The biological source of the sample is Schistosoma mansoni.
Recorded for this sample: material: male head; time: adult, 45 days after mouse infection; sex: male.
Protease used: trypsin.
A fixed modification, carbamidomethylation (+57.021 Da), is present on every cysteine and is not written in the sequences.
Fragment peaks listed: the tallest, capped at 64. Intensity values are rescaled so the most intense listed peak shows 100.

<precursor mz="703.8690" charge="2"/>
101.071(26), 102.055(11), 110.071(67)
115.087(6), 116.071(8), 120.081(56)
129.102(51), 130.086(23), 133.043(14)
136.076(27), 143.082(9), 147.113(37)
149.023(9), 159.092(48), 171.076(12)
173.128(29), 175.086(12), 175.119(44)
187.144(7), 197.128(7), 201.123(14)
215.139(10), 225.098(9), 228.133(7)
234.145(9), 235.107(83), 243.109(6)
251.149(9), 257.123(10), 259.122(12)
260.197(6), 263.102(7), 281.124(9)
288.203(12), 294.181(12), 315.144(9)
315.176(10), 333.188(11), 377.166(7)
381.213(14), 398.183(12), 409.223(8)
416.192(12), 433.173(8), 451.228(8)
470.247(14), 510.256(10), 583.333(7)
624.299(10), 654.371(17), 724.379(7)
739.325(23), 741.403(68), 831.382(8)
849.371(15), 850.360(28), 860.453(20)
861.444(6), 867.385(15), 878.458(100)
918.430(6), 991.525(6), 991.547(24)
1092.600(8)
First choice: AGWTLHSALHSAR
Posterior probability: 0.99
Molecular formula: C62H95N21O17; Calculated monoisotopic mass: 1405.7215 Da; Intensity explained: 46%; Bond coverage: 9 of 12; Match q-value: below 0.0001; Order taken from the database: A1-W3, S11-A12
Assigned peaks:
878.458 → y8
741.403 → y7
110.071 → imm(H)
159.092 → imm(W)
175.119 → y1
101.071 → a2
991.547 → y9
860.453 → y8-H2O
654.371 → y6
470.247 → y4
398.183 → b4-H2O
416.192 → b4
333.188 → y3
215.139 → int. TL
315.176 → y3-H2O
315.144 → b3
251.149 → int. LH
225.098 → int. HS
1092.600 → y10
583.333 → y5
197.128 → int. TL-H2O
187.144 → int. TL-CO
724.379 → y7-NH3
861.444 → y8-NH3